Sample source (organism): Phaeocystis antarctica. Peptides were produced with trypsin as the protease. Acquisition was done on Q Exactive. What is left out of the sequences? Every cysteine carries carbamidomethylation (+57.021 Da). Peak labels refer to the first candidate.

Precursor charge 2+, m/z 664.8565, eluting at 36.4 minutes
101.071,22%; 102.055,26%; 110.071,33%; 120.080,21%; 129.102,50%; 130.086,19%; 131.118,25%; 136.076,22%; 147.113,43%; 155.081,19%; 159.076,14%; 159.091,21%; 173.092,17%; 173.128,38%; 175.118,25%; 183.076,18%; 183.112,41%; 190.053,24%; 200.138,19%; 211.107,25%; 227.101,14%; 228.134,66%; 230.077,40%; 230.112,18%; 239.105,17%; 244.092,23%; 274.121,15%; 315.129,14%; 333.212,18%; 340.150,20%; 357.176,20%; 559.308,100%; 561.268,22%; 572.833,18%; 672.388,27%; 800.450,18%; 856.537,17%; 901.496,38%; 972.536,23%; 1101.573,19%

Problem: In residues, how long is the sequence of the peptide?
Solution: 12 residues.

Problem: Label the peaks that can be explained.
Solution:
mz,ion
147.113,y1+
333.212,y3+
559.308,y5+
672.388,y6+
800.450,y7+
901.496,y8+
972.536,y9+
1101.573,y10+
228.134,b2+
357.176,b3+
129.102,y1-H2O+
130.086,y1-NH3+
211.107,b2-NH3+
340.150,b3-NH3+
200.138,a2+
155.081,internal AT-H2O
173.092,internal AT
227.101,internal PE
230.112,internal TQ
244.092,internal NE
315.129,internal NEA
101.071,imm. Q
102.055,imm. E

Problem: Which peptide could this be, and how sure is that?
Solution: LNEATQLPESVK - 99%

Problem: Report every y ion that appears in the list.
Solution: y1, y3, y5, y6, y7, y8, y9 and y10.

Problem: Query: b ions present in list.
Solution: b2 and b3.

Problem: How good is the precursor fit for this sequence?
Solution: The deviation from the calculated m/z of 664.8564 is +0.1 ppm.